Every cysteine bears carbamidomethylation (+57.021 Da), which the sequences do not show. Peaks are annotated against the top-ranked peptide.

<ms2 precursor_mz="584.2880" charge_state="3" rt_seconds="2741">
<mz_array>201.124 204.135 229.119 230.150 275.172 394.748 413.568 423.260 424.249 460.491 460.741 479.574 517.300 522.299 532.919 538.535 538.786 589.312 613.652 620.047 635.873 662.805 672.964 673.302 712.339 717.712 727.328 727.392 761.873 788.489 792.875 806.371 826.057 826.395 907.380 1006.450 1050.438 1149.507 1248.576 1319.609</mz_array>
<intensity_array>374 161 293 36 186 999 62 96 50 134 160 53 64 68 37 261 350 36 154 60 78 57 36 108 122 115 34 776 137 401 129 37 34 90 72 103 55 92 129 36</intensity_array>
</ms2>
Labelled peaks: no ion series assigned
Possible identities: unknown

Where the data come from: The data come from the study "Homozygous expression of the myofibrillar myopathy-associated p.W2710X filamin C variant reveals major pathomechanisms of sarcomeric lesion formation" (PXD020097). Source organism: Mus musculus. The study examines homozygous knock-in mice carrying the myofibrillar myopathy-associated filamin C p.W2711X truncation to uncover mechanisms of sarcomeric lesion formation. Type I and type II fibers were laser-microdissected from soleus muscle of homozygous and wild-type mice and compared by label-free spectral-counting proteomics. Experimental condition: material: soleus muscle fiber sarcoplasm, laser-microdissected; extract: tryptic digest. The digest was prepared with trypsin. Instrument for these spectra: Q Exactive.